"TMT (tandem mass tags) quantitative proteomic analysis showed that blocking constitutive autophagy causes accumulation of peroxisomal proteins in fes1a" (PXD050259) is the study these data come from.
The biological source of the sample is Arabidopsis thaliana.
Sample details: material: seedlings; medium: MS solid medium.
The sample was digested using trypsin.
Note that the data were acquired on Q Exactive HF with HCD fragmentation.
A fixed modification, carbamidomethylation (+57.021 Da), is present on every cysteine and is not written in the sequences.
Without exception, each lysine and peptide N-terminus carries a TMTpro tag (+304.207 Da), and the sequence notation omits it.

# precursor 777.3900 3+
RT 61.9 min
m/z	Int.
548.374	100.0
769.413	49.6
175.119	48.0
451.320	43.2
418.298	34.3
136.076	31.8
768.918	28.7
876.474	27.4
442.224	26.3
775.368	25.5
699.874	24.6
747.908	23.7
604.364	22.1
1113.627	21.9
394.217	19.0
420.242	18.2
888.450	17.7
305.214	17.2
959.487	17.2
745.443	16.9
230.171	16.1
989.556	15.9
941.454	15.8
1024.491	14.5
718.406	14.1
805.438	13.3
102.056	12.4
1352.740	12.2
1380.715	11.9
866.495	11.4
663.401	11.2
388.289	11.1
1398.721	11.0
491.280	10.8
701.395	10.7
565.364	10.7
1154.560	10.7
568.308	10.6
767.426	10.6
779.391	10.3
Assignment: DALNSAIDEEM[Oxidation]SADPK
Reliability: high
Modified residues: oxidation on M11 | Chemical formula: C85[13C]14H162N20[15N]4O37S | Calculated mass: 2329.1605 Da | Error: -5.3 ppm | Matched intensity: 36% | Cleavages seen: 10 of 15
Explained peaks: y1 = 451.320, y2 = 548.374, y3 = 663.401, b1 = 420.242, b2 = 491.280, b3 = 604.364, b4 = 718.406, b5 = 805.438, b6 = 876.474, b7 = 989.556, immonium E = 102.056, cleaved tag = 305.214
Probable co-eluting peptide: NETEYTVTQAISAQEANR, charge 3, m/z 777.06; its peaks: y1 = 175.119, y7 = 775.368, y8 = 888.450, b5 = 941.454, y9 = 959.487